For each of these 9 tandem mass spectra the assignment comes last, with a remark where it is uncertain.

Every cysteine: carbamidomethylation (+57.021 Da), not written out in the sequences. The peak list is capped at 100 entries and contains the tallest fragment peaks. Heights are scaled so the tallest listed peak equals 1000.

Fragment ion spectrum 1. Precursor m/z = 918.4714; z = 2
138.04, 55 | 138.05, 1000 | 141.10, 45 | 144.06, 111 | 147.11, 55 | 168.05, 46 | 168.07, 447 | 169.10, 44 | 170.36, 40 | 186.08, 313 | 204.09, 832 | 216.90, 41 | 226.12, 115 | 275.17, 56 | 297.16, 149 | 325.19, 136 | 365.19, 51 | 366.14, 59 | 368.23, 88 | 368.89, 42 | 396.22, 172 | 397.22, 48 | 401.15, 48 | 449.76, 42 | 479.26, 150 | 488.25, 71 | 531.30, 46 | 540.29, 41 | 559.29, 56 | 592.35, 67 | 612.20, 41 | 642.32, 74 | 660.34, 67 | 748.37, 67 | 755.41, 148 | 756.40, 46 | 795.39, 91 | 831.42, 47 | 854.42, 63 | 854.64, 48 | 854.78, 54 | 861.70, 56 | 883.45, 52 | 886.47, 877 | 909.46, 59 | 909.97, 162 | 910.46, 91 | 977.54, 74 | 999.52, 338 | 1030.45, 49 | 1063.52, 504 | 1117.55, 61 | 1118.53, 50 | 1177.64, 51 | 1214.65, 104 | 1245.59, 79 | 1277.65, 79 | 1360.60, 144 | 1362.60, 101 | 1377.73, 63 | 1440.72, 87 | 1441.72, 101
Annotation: no ion series assigned
Top hit: unknown

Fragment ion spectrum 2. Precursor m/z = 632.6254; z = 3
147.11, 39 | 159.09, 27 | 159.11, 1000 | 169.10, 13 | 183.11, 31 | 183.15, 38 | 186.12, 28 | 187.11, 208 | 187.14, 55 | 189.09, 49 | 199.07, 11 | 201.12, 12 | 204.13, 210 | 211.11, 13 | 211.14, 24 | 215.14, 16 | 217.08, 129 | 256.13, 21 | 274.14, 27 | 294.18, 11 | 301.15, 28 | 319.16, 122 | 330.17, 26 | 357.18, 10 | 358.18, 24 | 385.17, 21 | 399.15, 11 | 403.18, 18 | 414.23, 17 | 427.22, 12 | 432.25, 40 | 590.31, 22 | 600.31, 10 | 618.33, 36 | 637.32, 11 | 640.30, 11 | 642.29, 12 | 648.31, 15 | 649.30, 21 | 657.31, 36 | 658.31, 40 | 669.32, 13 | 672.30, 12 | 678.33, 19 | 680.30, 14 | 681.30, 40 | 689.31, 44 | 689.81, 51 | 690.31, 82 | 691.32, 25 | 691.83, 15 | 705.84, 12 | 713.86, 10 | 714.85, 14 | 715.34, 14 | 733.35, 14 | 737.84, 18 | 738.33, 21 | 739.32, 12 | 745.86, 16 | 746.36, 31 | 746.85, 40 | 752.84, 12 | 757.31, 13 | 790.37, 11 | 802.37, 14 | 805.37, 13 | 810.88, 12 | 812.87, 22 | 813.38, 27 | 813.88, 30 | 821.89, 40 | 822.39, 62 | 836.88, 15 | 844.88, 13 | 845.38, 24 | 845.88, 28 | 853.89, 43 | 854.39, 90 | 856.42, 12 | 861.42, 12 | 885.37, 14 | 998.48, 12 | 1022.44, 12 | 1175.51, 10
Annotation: no ion series assigned
Top hit: unidentified

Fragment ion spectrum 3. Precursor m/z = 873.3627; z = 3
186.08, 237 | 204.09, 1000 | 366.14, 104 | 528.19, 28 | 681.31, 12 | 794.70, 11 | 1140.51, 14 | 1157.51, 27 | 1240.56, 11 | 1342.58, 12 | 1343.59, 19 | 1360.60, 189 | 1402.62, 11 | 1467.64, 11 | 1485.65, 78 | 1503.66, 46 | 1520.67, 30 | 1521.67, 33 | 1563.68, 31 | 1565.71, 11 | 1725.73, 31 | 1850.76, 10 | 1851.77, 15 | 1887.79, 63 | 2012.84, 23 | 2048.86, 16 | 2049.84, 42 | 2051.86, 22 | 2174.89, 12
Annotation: no ion series assigned
Top hit: unassigned

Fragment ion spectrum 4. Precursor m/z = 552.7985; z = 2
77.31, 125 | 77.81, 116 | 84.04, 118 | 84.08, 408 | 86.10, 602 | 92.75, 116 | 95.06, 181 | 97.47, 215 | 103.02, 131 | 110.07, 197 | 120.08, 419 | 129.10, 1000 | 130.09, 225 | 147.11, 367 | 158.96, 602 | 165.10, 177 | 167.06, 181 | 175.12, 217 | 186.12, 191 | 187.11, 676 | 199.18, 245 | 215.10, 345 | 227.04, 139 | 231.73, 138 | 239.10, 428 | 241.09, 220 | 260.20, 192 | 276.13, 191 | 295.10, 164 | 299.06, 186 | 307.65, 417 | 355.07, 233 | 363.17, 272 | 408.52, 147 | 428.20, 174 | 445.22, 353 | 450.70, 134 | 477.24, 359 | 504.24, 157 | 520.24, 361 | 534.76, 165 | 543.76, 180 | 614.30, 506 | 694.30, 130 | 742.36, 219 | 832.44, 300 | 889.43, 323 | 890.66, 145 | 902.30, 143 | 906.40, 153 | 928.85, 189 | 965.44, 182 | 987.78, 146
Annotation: no ion series assigned
Top hit: none found

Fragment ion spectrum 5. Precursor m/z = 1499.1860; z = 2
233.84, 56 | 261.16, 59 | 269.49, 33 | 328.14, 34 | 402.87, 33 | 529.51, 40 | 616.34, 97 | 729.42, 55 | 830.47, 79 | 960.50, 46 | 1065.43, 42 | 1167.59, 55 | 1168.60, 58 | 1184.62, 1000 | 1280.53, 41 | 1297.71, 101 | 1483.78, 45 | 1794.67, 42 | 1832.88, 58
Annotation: no ion series assigned
Top hit: unassigned

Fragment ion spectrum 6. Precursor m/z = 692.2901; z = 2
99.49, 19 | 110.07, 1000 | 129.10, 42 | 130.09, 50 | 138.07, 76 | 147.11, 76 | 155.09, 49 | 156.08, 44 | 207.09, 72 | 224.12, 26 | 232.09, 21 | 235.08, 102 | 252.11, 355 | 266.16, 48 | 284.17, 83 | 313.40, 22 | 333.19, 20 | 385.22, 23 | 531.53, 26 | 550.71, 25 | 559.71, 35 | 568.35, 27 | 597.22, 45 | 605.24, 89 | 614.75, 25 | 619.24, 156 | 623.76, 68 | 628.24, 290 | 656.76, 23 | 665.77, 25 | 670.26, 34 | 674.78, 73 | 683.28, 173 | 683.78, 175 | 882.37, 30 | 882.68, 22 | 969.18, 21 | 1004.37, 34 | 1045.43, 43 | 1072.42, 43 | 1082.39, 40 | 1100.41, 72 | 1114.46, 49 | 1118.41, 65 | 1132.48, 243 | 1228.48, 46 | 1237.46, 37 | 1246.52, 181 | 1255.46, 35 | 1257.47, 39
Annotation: no ion series assigned
Top hit: no reliable match

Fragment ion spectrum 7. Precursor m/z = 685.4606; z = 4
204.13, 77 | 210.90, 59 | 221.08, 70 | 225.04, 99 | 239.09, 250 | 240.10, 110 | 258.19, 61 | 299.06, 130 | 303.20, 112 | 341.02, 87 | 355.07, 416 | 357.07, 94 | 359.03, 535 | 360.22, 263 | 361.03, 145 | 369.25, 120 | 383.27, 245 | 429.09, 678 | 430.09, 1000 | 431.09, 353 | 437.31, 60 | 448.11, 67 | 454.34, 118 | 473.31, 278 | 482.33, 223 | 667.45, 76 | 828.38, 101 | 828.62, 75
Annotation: no ion series assigned
Top hit: no confident match

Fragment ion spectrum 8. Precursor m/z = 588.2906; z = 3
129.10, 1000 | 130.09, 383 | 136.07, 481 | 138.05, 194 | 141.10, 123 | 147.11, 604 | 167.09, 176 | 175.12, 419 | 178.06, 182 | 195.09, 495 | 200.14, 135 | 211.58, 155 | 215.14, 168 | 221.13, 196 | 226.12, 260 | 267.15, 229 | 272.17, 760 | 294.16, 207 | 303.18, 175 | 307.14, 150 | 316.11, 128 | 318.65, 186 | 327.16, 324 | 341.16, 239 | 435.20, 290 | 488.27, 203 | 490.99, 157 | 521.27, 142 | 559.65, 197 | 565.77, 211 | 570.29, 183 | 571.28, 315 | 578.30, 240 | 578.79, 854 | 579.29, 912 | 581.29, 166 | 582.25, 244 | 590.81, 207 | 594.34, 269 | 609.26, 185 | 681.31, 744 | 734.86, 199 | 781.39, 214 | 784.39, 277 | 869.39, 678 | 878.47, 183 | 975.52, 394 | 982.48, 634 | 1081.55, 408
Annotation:
m/z 129.10: y1-18
m/z 681.31: b6
m/z 869.39: y6
m/z 982.48: y7
m/z 147.11: y1
m/z 195.09: b2
m/z 136.07: Imm-Y
m/z 1081.55: y8
m/z 130.09: y1-17
m/z 435.20: y6^2+
m/z 784.39: y12^2+
m/z 594.34: y4
m/z 582.25: b5
m/z 341.16: b6^2+
m/z 590.81: y9^2+
m/z 294.16: b3
m/z 734.86: y11^2+
m/z 167.09: a2
Top hit: GHVCQVVICDQYRK via the M+1 peak - near certain, 99%
Bond coverage: 8 of 13
Protein: Divergent protein kinase domain 1B (DIPK1B, Q5VUD6)
Residues the ladder does not order: G1-H2, C4-Q5, C9-D10, Q11-R13

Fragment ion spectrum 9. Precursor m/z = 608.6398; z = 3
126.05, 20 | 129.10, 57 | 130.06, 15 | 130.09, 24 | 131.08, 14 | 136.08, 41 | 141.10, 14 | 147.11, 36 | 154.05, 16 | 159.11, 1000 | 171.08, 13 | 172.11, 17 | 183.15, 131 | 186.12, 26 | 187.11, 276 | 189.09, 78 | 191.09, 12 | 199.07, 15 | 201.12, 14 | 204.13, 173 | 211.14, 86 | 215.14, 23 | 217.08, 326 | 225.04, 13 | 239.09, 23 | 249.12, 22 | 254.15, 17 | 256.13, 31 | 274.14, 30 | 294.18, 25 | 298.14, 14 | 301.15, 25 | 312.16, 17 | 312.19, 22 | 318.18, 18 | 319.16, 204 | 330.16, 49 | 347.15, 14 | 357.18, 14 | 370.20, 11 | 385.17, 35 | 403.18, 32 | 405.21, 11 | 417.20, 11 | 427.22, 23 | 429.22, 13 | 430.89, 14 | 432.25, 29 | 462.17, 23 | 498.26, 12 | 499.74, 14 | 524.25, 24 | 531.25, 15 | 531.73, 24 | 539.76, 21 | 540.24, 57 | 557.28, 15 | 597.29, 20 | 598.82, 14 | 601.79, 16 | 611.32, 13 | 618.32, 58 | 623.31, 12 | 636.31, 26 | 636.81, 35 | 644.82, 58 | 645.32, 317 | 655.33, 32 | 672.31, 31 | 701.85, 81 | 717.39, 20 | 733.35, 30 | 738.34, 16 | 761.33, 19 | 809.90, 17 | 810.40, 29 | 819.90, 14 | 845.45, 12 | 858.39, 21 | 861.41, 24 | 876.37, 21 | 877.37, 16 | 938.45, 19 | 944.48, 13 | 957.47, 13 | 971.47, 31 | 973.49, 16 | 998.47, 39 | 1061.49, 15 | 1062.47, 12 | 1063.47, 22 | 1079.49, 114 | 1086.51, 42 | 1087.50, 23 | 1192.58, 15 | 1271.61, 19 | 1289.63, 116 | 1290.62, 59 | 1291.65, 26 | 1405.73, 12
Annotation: no ion series assigned
Top hit: not identified

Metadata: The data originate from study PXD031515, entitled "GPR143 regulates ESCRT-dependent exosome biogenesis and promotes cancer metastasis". Species: Homo sapiens. The peptides were measured on Q Exactive.